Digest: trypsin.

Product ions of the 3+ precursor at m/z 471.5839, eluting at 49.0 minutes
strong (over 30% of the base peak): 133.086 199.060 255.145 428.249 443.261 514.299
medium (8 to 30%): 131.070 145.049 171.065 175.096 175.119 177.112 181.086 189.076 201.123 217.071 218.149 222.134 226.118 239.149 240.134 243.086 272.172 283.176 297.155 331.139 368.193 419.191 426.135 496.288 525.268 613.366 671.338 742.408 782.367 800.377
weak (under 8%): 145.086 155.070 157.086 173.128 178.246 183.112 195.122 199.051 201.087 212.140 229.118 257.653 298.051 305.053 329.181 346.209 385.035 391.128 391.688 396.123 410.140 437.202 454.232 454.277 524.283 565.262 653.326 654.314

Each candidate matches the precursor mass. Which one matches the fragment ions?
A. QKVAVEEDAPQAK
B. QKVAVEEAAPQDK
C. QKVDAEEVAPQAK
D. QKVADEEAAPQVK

Choose C, QKVDAEEVAPQAK. Ion matches (b and y): 6 for A, 0 for B, 10 for C and 4 for D.

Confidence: very high, 99%
Annotated peaks: 443.261 -> y4, 514.299 -> y5, 613.366 -> y6, 782.367 -> b7-18, 800.377 -> b7, 742.408 -> y7, 222.134 -> y4^2, 297.155 -> APQ internal, 368.193 -> APQA internal, 218.149 -> y2, 240.134 -> b2-17, 201.123 -> y2-17, 525.268 -> b5-17, 239.149 -> b2-18, 671.338 -> b6, 653.326 -> b6-18, 454.232 -> b4-17, 391.688 -> b7-18^2, 654.314 -> b6-17, 257.653 -> y5^2, 524.283 -> b5-18, 329.181 -> y3-17, 346.209 -> y3